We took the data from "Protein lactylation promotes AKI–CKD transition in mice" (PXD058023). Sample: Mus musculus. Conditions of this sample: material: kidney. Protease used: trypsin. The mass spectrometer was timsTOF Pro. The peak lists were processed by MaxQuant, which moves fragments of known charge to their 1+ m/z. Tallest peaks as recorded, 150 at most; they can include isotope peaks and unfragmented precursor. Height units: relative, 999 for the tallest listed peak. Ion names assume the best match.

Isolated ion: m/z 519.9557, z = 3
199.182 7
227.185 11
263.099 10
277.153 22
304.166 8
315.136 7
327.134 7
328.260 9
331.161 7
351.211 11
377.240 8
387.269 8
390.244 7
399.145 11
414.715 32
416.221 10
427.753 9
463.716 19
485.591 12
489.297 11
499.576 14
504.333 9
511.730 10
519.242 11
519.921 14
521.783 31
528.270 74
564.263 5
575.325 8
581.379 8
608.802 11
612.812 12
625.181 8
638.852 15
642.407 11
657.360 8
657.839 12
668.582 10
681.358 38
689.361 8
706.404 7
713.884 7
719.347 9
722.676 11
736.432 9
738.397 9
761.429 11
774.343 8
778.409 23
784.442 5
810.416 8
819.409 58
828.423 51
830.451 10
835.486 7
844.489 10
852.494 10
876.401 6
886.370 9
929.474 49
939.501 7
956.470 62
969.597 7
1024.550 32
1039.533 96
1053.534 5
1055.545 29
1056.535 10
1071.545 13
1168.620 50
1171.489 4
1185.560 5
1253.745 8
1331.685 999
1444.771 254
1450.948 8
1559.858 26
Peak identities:
mz,ion
819.409,y6
956.470,y7
1055.545,y8
528.270,y8++
1168.620,y9
1331.685,y10
1444.771,y11
657.839,y10-NH3++
713.884,y11-H2O++
199.182,a2
277.153,internal IY
Top hit: IIYIVHDEVK[hydroxyisobutyryl]DK
Estimated probability: 0.75
Other possibilities: IIYIVHDEVKDK[hydroxyisobutyryl] (0.05); something unlisted (0.20)
The site of the modification is ambiguous.